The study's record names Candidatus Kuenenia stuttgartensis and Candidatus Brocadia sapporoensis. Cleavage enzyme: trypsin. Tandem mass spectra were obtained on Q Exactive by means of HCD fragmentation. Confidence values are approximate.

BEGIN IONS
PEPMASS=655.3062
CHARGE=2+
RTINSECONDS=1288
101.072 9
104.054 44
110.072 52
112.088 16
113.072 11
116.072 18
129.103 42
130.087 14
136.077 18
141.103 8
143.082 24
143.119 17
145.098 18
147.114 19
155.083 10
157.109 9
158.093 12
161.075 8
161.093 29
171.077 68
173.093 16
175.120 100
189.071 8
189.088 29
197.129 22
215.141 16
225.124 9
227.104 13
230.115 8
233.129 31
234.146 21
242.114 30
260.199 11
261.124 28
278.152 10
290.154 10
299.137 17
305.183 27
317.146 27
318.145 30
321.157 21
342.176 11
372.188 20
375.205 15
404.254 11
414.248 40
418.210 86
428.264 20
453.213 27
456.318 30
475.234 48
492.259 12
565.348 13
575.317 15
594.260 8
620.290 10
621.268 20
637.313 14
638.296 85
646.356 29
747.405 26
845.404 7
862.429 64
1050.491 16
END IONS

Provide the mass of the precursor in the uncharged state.
Result 1308.598 Da; calc: (m/z − 1.00728) × 2.

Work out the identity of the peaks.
{"y1": 147.11, "y2": 234.15, "y3": 305.18, "y4": 404.25, "y6": 575.32, "y7": 646.36, "y8": 747.41, "y9": 862.43, "y11": 1050.49, "b2": 189.09, "b4": 317.15, "y1-H2O": 129.10, "y1-NH3": 130.09, "y9-NH3": 845.40, "b2-H2O": 171.08, "b3-H2O": 242.11, "b4-H2O": 299.14, "a2": 161.09, "int TAG": 230.12, "int NVAS": 372.19, "immonium M": 104.05}

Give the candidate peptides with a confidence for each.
{"STAGMN(deam)TAGNVASK": "99%"}

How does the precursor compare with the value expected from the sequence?
The theoretical value, m/z 655.3063, yields a relative error of -0.1 ppm.

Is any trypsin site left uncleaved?
None present.

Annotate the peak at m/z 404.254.
Ion y4 is the peak at m/z 404.254: the last 4 residues (VASK), charge 1+.

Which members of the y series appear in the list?
y1, y2, y3, y4, y6, y7, y8, y9 and y11.